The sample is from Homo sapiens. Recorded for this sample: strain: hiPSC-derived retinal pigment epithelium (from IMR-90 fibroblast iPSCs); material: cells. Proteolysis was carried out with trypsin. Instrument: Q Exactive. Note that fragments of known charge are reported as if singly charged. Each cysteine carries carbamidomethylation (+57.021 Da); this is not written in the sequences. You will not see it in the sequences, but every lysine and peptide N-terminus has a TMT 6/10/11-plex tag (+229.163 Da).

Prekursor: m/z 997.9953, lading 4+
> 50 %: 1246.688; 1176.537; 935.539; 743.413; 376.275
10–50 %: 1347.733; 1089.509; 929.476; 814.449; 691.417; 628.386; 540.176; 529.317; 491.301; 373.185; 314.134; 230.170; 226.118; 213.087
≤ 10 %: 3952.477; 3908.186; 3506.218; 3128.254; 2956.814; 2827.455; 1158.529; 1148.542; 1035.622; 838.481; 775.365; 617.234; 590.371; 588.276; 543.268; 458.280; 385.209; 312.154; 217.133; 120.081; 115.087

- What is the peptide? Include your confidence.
  VEAVDADCSPQFSQICSYEIITPDVPFTVDK
Certainty: firm

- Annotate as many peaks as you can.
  [(376.275, "y1+"), (491.301, "y2+"), (590.371, "y3+"), (691.417, "y4+"), (838.481, "y5+"), (935.539, "y6+"), (1246.688, "y9+"), (1347.733, "y10+"), (458.280, "b2+"), (529.317, "b3+"), (628.386, "b4+"), (743.413, "b5+"), (814.449, "b6+"), (929.476, "b7+"), (1089.509, "b8+"), (1176.537, "b9+"), (1158.529, "b9-H2O+"), (1148.542, "a9+"), (213.087, "internal PD"), (226.118, "internal PQ"), (312.154, "internal PDV"), (314.134, "internal TPD"), (373.185, "internal PQF"), (540.176, "internal CSYE"), (588.276, "internal PQFSQ"), (120.081, "imm. F"), (230.170, "whole tag")]

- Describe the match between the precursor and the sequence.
  The calculated value is m/z 997.9955, and the resulting error is -0.2 ppm.

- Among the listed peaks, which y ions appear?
  y1, y2, y3, y4, y5, y6, y9 and y10.